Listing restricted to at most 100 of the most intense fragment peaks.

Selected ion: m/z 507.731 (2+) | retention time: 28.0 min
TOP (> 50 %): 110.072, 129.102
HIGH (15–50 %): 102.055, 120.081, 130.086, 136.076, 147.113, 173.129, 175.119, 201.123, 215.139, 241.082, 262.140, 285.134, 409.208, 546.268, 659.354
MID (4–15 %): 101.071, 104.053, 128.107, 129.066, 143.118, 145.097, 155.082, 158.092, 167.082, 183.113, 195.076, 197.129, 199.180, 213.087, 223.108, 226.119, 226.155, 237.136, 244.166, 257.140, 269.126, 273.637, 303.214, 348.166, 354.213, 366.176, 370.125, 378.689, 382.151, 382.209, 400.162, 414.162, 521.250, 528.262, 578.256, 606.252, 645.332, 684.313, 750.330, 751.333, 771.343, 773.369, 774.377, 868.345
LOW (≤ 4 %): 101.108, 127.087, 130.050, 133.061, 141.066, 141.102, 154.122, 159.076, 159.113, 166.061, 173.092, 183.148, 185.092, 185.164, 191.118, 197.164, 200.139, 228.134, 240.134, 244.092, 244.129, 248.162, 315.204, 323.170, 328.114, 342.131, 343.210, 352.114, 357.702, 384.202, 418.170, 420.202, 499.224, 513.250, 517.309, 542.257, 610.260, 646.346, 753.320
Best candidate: [Gln->pyro-Glu]-QEEVHFDK [99%]
Mods: cyclisation to pyroglutamate on the N-terminus
Molecular formula: C45H63N11O16
Monoisotopic mass: 1013.4454 Da
Explained intensity: 53%
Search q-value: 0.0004
Species: Drosophila melanogaster
Order taken from the database: Q1-E2
Fragment assignments:
147.113 y_1
262.140 y_2
409.208 y_3
546.268 y_4
273.637 y_4++
645.332 y_5
323.170 y_5++
774.377 y_6
241.082 b_2
370.125 b_3
606.252 b_5
753.320 b_6
868.345 b_7
129.102 y_1-H2O
130.086 y_1-NH3
244.129 y_2-H2O
528.262 y_4-H2O
378.689 y_6-H2O++
352.114 b_3-H2O
213.087 a_2
342.131 a_3
578.256 a_5
348.166 int(EVH-H2O)
366.176 int(EVH)
384.202 int(VHF)
400.162 int(HFD)
101.071 imm(Q)
101.108 imm(K)
102.055 imm(E)
110.072 imm(H)
120.081 imm(F)

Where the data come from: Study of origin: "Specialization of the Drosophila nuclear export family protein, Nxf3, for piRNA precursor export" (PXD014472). Sampled organism(s): Drosophila melanogaster. The study asks how piRNA precursors from dual-strand clusters in Drosophila ovaries are exported from the nucleus, and identifies Bootlegger and Nxf3 as required factors. Nxf3 was immunoprecipitated from wild-type ovaries and its co-purifying proteins were identified by mass spectrometry. Conditions of this sample: strain: w1118; material: ovary; genotype: wild type (control); time: 3-5 days old; treatment: Nxf3 immunoprecipitation; extract: anti-Nxf3 immunoprecipitate, on-bead trypsin digest. Proteins were proteolysed with trypsin. Fragmentation by HCD; spectra measured on Q Exactive HF.